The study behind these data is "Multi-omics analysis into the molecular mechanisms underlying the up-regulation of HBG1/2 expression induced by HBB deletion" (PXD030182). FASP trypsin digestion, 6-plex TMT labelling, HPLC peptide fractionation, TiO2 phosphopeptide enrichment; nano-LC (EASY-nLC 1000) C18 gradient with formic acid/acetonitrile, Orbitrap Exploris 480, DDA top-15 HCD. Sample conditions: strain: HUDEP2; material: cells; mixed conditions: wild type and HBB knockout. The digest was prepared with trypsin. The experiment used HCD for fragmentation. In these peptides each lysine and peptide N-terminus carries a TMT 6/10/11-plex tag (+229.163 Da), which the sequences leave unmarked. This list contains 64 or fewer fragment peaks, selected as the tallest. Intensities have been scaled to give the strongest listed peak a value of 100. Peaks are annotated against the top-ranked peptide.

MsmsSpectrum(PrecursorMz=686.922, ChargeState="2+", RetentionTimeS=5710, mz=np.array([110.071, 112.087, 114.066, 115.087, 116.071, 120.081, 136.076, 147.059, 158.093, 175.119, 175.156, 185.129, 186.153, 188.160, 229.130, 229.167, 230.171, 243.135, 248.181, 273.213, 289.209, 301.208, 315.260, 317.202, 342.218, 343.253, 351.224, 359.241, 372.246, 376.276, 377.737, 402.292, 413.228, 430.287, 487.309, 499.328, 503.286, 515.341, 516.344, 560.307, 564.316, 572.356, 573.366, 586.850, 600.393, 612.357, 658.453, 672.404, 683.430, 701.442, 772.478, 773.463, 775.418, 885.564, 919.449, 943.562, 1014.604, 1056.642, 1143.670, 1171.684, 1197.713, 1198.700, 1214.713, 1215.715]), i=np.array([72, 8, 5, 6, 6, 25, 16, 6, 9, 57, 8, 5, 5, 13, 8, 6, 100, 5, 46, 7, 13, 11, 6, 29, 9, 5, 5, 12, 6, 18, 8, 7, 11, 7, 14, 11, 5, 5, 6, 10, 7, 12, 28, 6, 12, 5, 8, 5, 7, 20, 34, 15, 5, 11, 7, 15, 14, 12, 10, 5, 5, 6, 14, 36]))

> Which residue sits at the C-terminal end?
R (arginine).

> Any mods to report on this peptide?
None.

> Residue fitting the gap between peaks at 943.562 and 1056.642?
The gap is 113.080, which matches leucine or isoleucine (L/I), residue mass 113.084.

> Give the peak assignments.
230.17 (cleaved tag), 175.12 (y1), 772.48 (b6), 317.20 (b1), 701.44 (b5), 943.56 (y9), 1014.60 (b8), 487.31 (b3), 289.21 (a1), 359.24 (y3), 1056.64 (y10), 600.39 (b4), 885.56 (b7), 342.22 (y3-NH3), 158.09 (y1-NH3), 112.09 (immonium R-NH3), 229.13 (y2-NH3), 683.43 (b5-H2O), 430.29 (b2), 402.29 (a2), 672.40 (y6)

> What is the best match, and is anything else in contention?
SLGITAIELAR (confidence 99%)